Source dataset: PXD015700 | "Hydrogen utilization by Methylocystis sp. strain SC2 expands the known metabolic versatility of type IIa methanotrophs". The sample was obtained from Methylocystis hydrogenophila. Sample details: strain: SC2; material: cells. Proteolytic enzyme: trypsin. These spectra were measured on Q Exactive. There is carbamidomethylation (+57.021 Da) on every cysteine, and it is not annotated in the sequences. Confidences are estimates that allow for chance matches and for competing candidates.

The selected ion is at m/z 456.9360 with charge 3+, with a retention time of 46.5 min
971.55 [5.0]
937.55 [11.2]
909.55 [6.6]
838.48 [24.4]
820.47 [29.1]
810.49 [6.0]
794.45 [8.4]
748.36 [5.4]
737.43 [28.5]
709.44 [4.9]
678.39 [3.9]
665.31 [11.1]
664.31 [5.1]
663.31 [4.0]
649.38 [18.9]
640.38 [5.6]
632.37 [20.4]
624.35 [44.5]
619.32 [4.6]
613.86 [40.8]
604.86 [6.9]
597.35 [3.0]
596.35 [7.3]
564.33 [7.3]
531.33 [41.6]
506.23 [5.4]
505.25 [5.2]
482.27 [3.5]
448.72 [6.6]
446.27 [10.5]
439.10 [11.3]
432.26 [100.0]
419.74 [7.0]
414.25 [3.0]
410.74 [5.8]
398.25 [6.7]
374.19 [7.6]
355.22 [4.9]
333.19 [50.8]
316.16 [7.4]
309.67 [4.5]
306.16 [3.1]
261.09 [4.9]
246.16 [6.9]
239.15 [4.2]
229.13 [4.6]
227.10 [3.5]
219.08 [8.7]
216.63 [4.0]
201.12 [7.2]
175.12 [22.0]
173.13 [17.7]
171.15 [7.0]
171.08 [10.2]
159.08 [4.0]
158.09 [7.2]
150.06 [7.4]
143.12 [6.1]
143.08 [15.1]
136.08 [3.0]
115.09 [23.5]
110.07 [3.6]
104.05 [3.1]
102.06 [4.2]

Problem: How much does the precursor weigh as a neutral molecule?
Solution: The neutral mass is 1367.786 Da, from (m/z − 1.00728) × 3.

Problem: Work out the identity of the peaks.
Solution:
* 175.12 = y_1 +R
* 246.16 = y_2 +A
* 333.19 = y_3 +S
* 432.26 = y_4 +V
* 216.63 = y_4++
* 531.33 = y_5 +V
* 632.37 = y_6 +T
* 971.55 = y_9 +PEL
* 564.33 = y_10++ +R
* 613.86 = y_11++ +V
* 649.38 = y_12++ +A
* 143.08 = b_2 +AA
* 398.25 = b_4 +VR
* 624.35 = b_6 +PE
* 737.43 = b_7 +L
* 838.48 = b_8 +T
* 419.74 = b_8++
* 937.55 = b_9 +V
* 158.09 = y_1-NH3
* 229.13 = y_2-NH3
* 316.16 = y_3-NH3
* 414.25 = y_4-H2O
* 604.86 = y_11-H2O++
* 640.38 = y_12-H2O++
* 239.15 = b_5-H2O++
* 820.47 = b_8-H2O
* 410.74 = b_8-H2O++
* 115.09 = a_2
* 596.35 = a_6
* 709.44 = a_7
* 909.55 = a_9
* 159.08 = int. SA
* 173.13 = int. TV-CO
* 201.12 = int. TV
* 227.10 = int. PE
* 482.27 = int. VRPE
* 102.06 = E immonium

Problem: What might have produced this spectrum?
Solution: {"AAVRPELTVVSAR": "99%"}

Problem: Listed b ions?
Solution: b2, b4, b6, b7, b8 and b9.